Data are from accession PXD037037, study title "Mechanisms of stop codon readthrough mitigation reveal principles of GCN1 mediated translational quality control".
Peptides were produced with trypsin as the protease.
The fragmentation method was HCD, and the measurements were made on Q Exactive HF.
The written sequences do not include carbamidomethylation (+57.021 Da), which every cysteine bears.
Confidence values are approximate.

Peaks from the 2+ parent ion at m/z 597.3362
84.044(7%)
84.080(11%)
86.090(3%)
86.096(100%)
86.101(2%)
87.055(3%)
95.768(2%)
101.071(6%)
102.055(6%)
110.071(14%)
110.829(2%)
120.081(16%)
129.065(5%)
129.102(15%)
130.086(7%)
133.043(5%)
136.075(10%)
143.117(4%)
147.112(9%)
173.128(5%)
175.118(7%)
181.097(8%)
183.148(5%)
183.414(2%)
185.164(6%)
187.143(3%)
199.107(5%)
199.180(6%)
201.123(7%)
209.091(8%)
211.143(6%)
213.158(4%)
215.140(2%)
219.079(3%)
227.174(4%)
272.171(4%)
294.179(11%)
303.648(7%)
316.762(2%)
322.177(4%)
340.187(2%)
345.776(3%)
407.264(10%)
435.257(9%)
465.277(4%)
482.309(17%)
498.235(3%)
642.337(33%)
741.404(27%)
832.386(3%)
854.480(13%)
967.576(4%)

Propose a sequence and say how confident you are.
EPILVCPPLR
Conf.: 99%

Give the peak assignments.
86.096: immonium L/I; 642.337: y_5+; 741.404: y_6+; 482.309: y_4+; 854.480: y_7+; 435.257: b_4-H2O+; 209.091: b_2-H2O+; 175.118: y_1+; 84.044: immonium E-H2O; 211.143: int(PI); 199.180: int(IL-CO); 102.055: a_1+; 185.164: int(LV-CO); 183.148: int(PI-CO); 199.107: a_2+; 133.043: immonium C(cam); 322.177: b_3-H2O+; 465.277: y_4-NH3+; 227.174: int(IL); 967.576: y_8+; 213.158: int(LV); 340.187: b_3+

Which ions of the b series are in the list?
b3.

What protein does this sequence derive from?
Large ribosomal subunit protein mL50 (MRPL50, Q8N5N7, Homo sapiens), residues 47 to 56.